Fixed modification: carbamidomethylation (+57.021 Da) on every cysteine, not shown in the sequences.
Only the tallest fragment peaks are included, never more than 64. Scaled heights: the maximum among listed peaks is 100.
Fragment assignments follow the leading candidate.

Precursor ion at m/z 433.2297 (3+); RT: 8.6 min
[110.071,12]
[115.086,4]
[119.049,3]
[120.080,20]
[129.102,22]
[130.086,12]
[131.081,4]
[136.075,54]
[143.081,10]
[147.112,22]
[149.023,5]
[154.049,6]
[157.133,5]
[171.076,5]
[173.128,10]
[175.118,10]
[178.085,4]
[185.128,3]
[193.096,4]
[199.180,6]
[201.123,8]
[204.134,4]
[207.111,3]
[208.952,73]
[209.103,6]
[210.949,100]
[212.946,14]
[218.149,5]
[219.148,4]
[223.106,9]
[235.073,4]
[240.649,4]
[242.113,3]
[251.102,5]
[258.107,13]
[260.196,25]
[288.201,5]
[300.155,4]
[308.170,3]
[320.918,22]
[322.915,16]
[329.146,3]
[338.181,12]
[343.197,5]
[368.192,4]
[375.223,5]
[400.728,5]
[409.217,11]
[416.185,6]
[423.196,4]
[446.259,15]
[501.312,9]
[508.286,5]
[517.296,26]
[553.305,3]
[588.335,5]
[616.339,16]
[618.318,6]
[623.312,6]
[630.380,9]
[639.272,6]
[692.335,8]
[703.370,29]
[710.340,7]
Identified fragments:
| m/z | ion |
|---|---|
| 517.296 | y5 |
| 260.196 | y2 |
| 147.112 | y1 |
| 129.102 | y1-H2O |
| 446.259 | y4 |
| 258.107 | internal-AAD |
| 338.181 | b3 |
| 130.086 | y1-NH3 |
| 110.071 | immonium H |
| 409.217 | b4 |
| 173.128 | a2 |
| 201.123 | b2 |
| 692.335 | b7-H2O |
| 710.340 | b7 |
| 623.312 | b6 |
| 588.335 | y6 |
| 508.286 | b5 |
| 375.223 | y3 |
| 300.155 | internal-ADI |
| 423.196 | internal-HAVD |
| 329.146 | internal-AAAD |
| 308.170 | internal-VHA |
Hits: {"TVHAVDSAAADIK": 0.99}
Modified residues: none
Calculated monoisotopic mass: 1296.6674 Da
Precursor error: -0.1 ppm
Backbone bonds with an ion: 11 of 12
Protein match: Myosin-K heavy chain (myoK, Q9XXV8)
Protein positions: 595-607
Stretches of unproven order: T1-V2

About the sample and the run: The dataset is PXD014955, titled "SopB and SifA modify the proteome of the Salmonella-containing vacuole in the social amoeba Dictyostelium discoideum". The study's record names Dictyostelium discoideum and Salmonella enterica subsp. enterica serovar Typhimurium str. 14028S. Sample details: fraction: gel slice 4. Cleavage enzyme: trypsin. Mass spectrometer Q Exactive, fragmentation HCD.